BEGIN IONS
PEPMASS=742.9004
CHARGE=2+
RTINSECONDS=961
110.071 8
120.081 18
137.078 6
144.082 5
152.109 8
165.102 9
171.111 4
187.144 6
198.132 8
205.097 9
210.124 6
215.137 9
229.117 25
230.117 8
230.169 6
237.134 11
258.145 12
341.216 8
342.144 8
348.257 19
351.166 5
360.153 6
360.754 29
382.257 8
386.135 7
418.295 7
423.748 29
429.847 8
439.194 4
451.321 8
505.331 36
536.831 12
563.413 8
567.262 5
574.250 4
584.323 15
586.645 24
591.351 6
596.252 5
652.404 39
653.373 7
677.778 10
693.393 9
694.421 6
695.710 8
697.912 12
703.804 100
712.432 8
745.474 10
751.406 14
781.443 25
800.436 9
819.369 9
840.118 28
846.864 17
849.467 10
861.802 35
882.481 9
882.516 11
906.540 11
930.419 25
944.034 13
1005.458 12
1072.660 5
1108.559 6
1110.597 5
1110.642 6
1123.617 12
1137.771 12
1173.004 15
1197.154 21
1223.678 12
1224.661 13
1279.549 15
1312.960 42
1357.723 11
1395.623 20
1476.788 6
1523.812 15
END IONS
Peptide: (+304.21)-TVFETLDIGW
Match confidence: leaning, 80%
Neutral mass: 1483.786 Da
What each peak is: b(3) (652.404), b(2) (505.331), b(4) (781.443), Imm-F (120.081), b(8) (1223.678), b(5) (882.481), y(1) (205.097), b(7) (1110.597)

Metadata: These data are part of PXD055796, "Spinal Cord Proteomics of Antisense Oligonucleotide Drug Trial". The sample was obtained from Homo sapiens. Sample conditions: run type: fraction series; material: spinal cord tissue; extract: high-pH reversed-phase peptide fraction; fraction: 87. Digestion enzyme: trypsin. Peptides were fragmented with HCD and the spectra were recorded on Orbitrap Astral.